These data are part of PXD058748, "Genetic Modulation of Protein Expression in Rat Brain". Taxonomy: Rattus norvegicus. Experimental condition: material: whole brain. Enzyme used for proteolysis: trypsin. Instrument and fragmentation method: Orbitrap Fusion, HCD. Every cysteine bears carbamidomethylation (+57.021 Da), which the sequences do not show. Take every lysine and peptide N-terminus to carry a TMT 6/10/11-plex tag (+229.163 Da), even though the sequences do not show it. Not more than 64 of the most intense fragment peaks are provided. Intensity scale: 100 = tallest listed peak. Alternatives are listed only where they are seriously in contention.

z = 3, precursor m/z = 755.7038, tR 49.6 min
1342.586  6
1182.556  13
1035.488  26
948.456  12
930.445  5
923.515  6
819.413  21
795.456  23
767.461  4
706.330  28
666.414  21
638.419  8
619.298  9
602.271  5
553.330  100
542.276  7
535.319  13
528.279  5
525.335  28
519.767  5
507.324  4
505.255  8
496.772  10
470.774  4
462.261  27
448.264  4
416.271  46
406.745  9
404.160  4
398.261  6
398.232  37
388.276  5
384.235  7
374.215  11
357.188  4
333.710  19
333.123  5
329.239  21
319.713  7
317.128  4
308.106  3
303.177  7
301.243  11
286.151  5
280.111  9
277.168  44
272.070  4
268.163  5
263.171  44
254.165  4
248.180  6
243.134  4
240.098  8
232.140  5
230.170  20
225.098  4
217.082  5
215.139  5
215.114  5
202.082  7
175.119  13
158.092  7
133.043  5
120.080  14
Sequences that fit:
1) VSHLEQCFSELSNMAAGR 0.99
Theoretical neutral mass: 2264.0881 Da
Explained intensity: 85%
Bonds covered: 17 of 17
Neutral mass: 2264.090 Da
Peak labels:
175.119,y1
232.140,y2
303.177,y3
374.215,y4
505.255,y5
619.298,y6
706.330,y7
819.413,y8
948.456,y9
1035.488,y10
1182.556,y11
1342.586,y12
329.239,b1
416.271,b2
553.330,b3
277.168,b3²⁺
666.414,b4
333.710,b4²⁺
795.456,b5
398.232,b5²⁺
923.515,b6
462.261,b6²⁺
542.276,b7²⁺
158.092,y1-NH3
215.114,y2-NH3
286.151,y3-NH3
357.188,y4-NH3
602.271,y6-NH3
930.445,y9-H2O
398.261,b2-H2O
535.319,b3-H2O
268.163,b3-H2O²⁺
301.243,a1
388.276,a2
525.335,a3
638.419,a4
767.461,a5
202.082,internal-SN
215.139,internal-LE-CO
217.082,internal-SE
225.098,internal-SH
243.134,internal-LE
280.111,internal-CF-CO
308.106,internal-CF
317.128,internal-NMA
333.123,internal-SNM
404.160,internal-SNMA
120.080,imm(F)
133.043,imm(C(cam))
230.170,cleaved tag